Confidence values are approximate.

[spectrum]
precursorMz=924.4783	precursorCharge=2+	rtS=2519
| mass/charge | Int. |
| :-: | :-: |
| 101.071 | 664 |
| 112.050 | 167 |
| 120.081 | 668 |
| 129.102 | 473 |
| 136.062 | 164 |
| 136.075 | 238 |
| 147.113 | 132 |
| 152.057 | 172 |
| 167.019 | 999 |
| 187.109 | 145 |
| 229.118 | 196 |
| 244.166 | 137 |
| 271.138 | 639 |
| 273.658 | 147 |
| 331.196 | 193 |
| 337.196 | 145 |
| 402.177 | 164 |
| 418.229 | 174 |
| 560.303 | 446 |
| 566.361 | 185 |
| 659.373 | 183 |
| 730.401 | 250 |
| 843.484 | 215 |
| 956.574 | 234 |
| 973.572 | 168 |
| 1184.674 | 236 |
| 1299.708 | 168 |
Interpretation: AAQMFDEVIIAVAASPSK (high)
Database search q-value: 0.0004 | Observed mass: 1846.942 Da | Order not shown by the fragments: A1-Q3, E7-V8, P16-S17
Ions assigned: {"immonium Q": 101.071, "immonium F": 120.081, "y1-H2O+": 129.102, "y1+": 147.113, "int EV": 229.118, "b3+": 271.138, "y3+": 331.196, "b4+": 402.177, "y4+": 418.229, "y6+": 560.303, "y7+": 659.373, "y8+": 730.401, "y9+": 843.484, "y10+": 956.574, "y12+": 1184.674, "y13+": 1299.708}

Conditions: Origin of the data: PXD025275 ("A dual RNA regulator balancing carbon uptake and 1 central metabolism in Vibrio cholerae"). Biological source: Vibrio cholerae O1 biovar El Tor str. N16961. Cleaved with trypsin. Acquisition: HCD on Q Exactive Plus.